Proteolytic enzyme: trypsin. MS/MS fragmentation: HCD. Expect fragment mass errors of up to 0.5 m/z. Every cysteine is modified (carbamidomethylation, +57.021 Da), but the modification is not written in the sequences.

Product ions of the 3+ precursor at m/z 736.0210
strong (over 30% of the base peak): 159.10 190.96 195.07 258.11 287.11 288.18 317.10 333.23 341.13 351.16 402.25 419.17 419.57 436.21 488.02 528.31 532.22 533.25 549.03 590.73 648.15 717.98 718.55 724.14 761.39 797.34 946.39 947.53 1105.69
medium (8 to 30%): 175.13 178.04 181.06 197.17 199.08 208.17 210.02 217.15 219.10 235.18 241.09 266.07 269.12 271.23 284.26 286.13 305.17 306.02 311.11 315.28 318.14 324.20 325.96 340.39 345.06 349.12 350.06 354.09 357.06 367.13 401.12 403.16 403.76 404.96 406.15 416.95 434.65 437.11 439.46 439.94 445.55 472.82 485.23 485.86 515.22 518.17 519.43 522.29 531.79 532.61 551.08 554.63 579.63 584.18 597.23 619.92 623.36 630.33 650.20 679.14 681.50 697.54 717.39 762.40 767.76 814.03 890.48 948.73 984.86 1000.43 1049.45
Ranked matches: {"NPELQVDFGTGTGEGGDIPFR": "85%"}
Modifications: none
Elemental formula: C96H144N26O34
Calculated monoisotopic mass: 2205.0338 Da
Bond coverage: 8 of 20
Neutral mass: 2205.041 Da
Residues whose order the peaks leave open: N1-E3, L4-G9, G11-G13, G15-D17, P19-F20
Marked peaks:
- 532.22: y4
- 761.39: y7
- 419.17: y3
- 341.13: b3
- 1105.69: y11
- 436.21: b4-H2O
- 305.17: y2-NH3
- 890.48: y8
- 175.13: y1
- 324.20: b3-NH3 or y5^2
- 630.33: b12^2 or y5-NH3
- 1000.43: b9
- 762.40: y7+i